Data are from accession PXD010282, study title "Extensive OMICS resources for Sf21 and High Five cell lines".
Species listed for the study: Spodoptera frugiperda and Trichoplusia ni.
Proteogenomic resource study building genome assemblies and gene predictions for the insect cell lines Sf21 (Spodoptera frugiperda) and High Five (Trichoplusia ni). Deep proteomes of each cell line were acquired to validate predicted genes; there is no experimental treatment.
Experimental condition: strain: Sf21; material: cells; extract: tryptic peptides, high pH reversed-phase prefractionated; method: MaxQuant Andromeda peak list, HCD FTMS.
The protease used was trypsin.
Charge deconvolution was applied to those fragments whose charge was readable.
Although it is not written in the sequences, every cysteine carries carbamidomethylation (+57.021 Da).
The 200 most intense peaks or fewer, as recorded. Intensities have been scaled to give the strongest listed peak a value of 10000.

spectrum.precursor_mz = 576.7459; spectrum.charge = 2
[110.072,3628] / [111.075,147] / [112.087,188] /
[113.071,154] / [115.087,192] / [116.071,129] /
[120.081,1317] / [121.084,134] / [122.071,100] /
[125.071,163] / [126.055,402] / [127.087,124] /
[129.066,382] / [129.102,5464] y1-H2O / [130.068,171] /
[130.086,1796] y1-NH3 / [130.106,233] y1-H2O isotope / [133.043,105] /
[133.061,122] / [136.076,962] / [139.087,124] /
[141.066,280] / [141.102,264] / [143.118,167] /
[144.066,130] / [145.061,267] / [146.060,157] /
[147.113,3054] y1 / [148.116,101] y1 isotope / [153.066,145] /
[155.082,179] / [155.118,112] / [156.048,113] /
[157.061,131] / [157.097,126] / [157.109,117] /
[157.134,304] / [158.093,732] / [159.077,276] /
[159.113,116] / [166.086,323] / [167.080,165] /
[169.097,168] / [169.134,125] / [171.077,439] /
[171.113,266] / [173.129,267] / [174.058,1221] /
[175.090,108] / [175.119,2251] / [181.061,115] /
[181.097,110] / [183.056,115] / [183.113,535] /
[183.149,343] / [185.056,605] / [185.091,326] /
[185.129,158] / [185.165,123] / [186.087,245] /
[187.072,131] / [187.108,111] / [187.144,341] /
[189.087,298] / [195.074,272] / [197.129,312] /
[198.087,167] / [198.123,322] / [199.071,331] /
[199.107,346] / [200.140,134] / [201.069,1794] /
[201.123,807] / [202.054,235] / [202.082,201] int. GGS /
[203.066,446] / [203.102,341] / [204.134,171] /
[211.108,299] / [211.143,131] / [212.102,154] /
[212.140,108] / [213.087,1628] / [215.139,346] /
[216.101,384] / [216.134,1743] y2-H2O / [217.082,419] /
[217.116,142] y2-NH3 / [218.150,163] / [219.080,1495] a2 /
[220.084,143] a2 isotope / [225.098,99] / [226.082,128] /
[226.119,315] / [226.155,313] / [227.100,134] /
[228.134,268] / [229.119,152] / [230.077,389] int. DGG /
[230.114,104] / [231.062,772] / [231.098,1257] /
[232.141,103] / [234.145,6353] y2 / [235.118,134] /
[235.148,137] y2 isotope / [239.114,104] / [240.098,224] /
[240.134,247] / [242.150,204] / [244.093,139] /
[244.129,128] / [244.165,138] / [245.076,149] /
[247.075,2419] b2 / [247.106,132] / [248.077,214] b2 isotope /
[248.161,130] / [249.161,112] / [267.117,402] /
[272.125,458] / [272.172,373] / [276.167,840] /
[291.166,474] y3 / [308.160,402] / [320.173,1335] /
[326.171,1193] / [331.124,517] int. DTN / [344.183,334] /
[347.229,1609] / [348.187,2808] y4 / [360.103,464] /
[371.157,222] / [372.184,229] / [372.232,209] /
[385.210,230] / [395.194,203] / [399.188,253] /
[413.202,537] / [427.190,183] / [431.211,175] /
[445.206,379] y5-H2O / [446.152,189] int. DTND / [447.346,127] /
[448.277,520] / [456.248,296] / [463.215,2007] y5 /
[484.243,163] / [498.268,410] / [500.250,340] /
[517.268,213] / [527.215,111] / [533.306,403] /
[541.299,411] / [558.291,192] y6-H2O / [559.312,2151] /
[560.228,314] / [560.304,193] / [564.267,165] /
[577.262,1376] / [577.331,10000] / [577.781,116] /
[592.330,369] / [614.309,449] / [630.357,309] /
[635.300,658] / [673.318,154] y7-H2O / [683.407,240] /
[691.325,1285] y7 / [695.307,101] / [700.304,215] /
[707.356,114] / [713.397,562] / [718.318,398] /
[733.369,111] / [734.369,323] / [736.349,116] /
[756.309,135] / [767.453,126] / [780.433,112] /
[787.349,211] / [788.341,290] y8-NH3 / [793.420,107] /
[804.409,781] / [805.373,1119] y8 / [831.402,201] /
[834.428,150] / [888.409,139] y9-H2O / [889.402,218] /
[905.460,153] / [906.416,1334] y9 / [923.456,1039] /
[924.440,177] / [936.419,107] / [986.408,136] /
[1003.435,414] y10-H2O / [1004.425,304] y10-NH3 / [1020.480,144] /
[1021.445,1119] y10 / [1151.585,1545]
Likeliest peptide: MDTNDLDGGSK
How sure: very strong, 99%
Elemental formula: C44H73N13O21S
Monoisotopic mass: 1151.4765 Da
Mass error: +0.7 ppm
Bond coverage: 9 of 10
Observed mass: 1151.477 Da
Residues whose order the peaks leave open: D5-L6